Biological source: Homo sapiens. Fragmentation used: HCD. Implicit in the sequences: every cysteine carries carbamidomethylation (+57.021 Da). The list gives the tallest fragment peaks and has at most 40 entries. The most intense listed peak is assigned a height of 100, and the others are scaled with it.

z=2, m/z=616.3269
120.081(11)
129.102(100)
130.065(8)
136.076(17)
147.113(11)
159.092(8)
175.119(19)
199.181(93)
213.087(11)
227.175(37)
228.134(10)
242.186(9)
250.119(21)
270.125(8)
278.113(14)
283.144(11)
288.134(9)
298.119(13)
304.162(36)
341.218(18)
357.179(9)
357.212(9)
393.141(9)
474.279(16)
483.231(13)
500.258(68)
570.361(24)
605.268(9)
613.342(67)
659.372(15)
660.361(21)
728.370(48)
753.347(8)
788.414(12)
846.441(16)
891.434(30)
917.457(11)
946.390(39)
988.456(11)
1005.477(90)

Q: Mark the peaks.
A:
| m/z | ion |
|---|---|
| 175.119 | y1 |
| 500.258 | y4 |
| 613.342 | y5 |
| 728.370 | y6 |
| 891.434 | y7 |
| 1005.477 | y8 |
| 227.175 | b2 |
| 341.218 | b3 |
| 483.231 | y4-NH3 |
| 988.456 | y8-NH3 |
| 199.181 | a2 |
| 228.134 | int. IN |
| 250.119 | int. NY-CO |
| 278.113 | int. NY |
| 393.141 | int. NYD |
| 136.076 | Imm-Y |

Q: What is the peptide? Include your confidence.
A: IINYDLPNNR, high